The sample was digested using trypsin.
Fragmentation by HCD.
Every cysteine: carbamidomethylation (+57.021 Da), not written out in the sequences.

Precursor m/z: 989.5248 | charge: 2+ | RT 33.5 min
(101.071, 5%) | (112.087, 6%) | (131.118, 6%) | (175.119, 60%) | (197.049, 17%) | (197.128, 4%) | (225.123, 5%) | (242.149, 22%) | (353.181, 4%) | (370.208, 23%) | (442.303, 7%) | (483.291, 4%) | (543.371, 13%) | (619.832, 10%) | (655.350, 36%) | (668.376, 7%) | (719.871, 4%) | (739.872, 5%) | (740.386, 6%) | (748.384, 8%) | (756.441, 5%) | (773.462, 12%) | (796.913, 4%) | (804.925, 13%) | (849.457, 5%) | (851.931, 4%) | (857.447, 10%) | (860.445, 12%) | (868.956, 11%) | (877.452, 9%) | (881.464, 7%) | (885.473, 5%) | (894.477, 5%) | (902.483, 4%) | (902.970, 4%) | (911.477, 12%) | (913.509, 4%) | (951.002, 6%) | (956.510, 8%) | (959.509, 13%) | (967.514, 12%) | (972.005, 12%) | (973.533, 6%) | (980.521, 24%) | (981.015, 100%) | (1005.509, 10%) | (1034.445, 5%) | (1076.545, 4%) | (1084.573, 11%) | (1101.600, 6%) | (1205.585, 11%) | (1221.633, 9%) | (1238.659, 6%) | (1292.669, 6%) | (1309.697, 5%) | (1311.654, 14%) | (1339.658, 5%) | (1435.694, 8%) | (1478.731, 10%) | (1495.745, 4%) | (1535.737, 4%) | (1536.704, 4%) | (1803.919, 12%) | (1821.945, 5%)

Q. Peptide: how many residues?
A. 17 amino acid residues.

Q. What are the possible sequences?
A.
  LQQLGEAHQAETEVLRR, 99%

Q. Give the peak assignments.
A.
101.071	imm. Q
112.087	imm. R-NH3
175.119	y(1)
225.123	b(2)-NH3
242.149	b(2)
353.181	b(3)-NH3
370.208	b(3)
483.291	b(4)
543.371	y(4)
619.832	y(10)++
655.350	y(11)++
719.871	y(12)++
739.872	y(13)-NH3++
740.386	b(7)
748.384	y(13)++
756.441	y(6)-NH3
773.462	y(6)
804.925	y(14)++
849.457	a(8)
860.445	y(15)-NH3++
868.956	y(15)++
877.452	b(8)
885.473	y(7)-NH3
956.510	y(8)-NH3
973.533	y(8)
980.521	parent-H2O++
981.015	parent-NH3++
1005.509	b(9)
1076.545	b(10)
1084.573	y(9)-NH3
1101.600	y(9)
1205.585	b(11)
1221.633	y(10)-NH3
1238.659	y(10)
1292.669	y(11)-NH3
1309.697	y(11)
1478.731	y(13)-NH3
1495.745	y(13)
1803.919	b(16)

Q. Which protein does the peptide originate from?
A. Nuclear mitotic apparatus protein 1 (NUMA1, Q14980), residues 771 to 787.

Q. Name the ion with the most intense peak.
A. m/z 981.015 is parent-NH3++: the whole peptide after loss of ammonia.

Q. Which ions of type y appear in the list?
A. y1, y4, y6, y8, y9, y10, y11, y12, y13, y14 and y15.